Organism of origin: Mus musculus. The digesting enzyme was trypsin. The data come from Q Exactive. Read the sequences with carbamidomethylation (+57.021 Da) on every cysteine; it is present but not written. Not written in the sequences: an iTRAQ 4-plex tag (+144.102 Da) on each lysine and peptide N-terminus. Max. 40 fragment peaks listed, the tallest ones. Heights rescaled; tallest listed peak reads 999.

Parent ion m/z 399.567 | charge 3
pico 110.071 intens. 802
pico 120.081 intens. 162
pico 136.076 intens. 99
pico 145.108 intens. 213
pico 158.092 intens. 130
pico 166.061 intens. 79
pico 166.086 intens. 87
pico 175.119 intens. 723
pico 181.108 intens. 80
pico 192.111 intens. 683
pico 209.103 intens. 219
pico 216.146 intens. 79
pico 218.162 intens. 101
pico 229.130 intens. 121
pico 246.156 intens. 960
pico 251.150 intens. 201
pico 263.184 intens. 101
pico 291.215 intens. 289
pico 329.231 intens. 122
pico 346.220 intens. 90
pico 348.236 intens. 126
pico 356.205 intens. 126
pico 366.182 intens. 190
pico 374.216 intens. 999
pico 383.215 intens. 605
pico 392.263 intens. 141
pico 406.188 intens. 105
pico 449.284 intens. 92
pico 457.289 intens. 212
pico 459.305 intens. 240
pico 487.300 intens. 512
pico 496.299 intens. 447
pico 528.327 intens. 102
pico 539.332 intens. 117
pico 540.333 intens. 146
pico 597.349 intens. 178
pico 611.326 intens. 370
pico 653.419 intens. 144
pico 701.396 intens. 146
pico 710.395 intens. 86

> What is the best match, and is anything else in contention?
1. TQLVDLHAR - 0.99

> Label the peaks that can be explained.
imm. H = 110.071, intact tag = 145.108, y1-NH3 = 158.092, y1 = 175.119, int. HA-CO = 181.108, y3^2 = 192.111, int. HA = 209.103, a1 = 218.162, y2-NH3 = 229.130, b1 = 246.156, int. LH = 251.150, a2 = 346.220, b2-H2O = 356.205, b2 = 374.216, y3 = 383.215, a3 = 459.305, b3 = 487.300, y4 = 496.299, y5 = 611.326, b5 = 701.396, y6 = 710.395

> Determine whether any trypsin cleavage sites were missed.
None were missed.

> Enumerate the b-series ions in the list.
b1, b2, b3 and b5.

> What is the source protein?
Phospholipid hydroperoxide glutathione peroxidase GPX4 (Gpx4, O70325), residues 81 to 89; number of other genes with the same peptide: 1.

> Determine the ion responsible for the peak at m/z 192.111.
The peak at m/z 192.111 is the ion y3^2, which here means the last 3 residues (HAR), charge 2+.